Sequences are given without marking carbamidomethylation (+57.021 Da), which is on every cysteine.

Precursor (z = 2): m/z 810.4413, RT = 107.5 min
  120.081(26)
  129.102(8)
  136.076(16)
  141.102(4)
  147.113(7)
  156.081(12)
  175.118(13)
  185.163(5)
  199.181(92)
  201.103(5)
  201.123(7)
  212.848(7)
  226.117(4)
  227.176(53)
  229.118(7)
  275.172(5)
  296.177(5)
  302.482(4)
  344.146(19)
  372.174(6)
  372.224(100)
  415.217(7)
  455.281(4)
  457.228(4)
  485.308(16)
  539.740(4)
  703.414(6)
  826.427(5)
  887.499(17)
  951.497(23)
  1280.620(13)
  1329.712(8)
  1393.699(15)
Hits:
1. LILDDVTM(ox)AFLPGAK [strong, 95%]
Mods: oxidation on M8
Formula: C74H122N16O22S
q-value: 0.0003
Source protein: Energy-dependent translational throttle protein EttA (ettA, A0ACD4B1E5)
Order not fixed by the main ion series: D4-V6, T7-M8, A9-F10, G13-A14
Fragment annotation: {"F immonium": 120.08, "y1-H2O": 129.10, "y1": 147.11, "a2": 199.18, "y2-NH3": 201.12, "int. PGA": 226.12, "b2": 227.18, "int. LD": 229.12, "y3": 275.17, "int. LDD": 344.15, "y4": 372.22, "int. ILDD": 457.23, "y5": 485.31, "y7": 703.41, "y9-CH4SO": 887.50, "y9": 951.50, "y12": 1280.62, "y13-CH4SO": 1329.71, "y13": 1393.70}

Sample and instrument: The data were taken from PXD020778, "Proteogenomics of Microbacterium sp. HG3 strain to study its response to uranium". Sample organism: Microbacterium sp. Sample conditions: strain: HG3. Cleavage enzyme: trypsin. The measurements were made on Q Exactive HF.